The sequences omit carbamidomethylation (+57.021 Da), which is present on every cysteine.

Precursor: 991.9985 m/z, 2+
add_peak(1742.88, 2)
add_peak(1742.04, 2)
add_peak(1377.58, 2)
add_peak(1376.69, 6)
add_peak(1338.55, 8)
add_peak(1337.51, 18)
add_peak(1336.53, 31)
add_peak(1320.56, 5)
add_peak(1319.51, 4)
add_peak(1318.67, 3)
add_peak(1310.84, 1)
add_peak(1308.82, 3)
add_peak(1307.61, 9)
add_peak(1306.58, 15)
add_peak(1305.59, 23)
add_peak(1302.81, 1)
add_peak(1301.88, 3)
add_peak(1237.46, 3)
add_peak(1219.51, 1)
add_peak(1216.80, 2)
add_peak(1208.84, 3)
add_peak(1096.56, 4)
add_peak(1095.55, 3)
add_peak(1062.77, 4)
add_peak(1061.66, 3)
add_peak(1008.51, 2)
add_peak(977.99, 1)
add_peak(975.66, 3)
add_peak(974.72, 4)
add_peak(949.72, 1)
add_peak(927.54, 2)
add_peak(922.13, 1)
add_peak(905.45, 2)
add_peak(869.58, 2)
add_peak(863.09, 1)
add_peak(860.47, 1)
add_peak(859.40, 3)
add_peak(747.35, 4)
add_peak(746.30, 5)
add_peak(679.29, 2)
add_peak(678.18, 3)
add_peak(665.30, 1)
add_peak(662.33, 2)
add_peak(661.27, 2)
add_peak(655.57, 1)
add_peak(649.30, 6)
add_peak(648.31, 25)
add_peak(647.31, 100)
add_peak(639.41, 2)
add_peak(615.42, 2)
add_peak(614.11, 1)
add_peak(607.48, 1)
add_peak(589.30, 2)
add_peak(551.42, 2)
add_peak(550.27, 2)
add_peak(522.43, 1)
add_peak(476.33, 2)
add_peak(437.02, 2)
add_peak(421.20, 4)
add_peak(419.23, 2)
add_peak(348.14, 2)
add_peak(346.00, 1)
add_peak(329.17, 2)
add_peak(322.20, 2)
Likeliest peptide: LQSM[+15.9949]MAPFSDLVPEVFR
Certainty: low, 60%
Other possibilities: LQSMM[+15.9949]APFSDLVPEVFR [low, 40%]
Source protein: tRNA/tmRNA (uracil-C(5))-methyltransferase (trmA, Q8X723)
Fragment ions, taking the likeliest candidate: 322.20 -> y2, 421.20 -> y3, 550.27 -> y4, 647.31 -> y5, 648.31 -> y5 M+1, 678.18 -> b6, 679.29 -> b6 M+1, 746.30 -> y6, 859.40 -> y7, 860.47 -> y7 M+1, 905.45 -> b8-NH3, 1219.51 -> b11-H2O, 1237.46 -> b11, 1305.59 -> y11, 1306.58 -> y11 M+1, 1318.67 -> b12-H2O, 1319.51 -> b12-NH3, 1336.53 -> b12, 1337.51 -> b12 M+1, 1376.69 -> y12, 1377.58 -> y12 M+1

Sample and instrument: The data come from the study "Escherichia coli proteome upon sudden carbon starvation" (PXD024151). The sample was taken from Escherichia coli. Digestion protease: trypsin. Measured on LTQ Orbitrap Elite (CID). Fragment masses are of low resolution, good to about 0.5 m/z.